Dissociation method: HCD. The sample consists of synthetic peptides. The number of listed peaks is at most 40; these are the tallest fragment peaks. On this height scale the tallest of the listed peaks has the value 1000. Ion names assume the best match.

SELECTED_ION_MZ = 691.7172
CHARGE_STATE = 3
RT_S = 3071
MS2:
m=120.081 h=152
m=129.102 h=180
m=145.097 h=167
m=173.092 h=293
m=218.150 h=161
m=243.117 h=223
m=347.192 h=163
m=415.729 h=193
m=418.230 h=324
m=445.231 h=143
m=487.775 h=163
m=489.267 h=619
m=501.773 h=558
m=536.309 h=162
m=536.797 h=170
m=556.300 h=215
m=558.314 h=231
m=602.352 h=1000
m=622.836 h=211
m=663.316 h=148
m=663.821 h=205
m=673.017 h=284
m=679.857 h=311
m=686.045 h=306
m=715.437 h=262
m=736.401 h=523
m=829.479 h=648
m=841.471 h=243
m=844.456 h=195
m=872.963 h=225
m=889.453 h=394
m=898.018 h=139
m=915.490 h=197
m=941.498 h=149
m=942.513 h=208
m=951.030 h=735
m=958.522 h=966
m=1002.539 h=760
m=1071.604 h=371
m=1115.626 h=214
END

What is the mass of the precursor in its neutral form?
2072.130 Da, the result of (m/z minus 1.00728) times 3.

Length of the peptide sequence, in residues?
Its length is 20 residues.

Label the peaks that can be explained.
y_2 +AK 218.150; y_3 +E 347.192; y_4 +A 418.230; y_5 +A 489.267; y_6 +L 602.352; y_7 +L 715.437; y_8 +N 829.479; y_9 +E 958.522; y_10 +I 1071.604; y_10++ 536.309; y_18++ 951.030; b_2 +AT 173.092; b_9 889.453; b_9++ 445.231; b_10 +L 1002.539; b_10++ 501.773; b_11 +I 1115.626; b_11++ 558.314; b_12++ +E 622.836; b_13++ +N 679.857; b_14++ +L 736.401; y_1-H2O 129.102; y_9-NH3 941.498; y_18-NH3++ 942.513; a_2 145.097; precursor-NH3+++ 686.045; imm. F 120.081

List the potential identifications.
ATPARASSFLIENLLAAEAK
P(correct): 0.99

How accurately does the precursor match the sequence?
Using the theoretical m/z of 691.7161, one obtains an error of +1.5 ppm.

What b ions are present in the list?
b2, b9, b10, b11, b12, b13 and b14.

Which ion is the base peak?
The peak at m/z 602.352 is assigned to y_6, which represents the last 6 residues (LAAEAK), charge 1+.

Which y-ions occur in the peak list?
y2, y3, y4, y5, y6, y7, y8, y9, y10 and y18.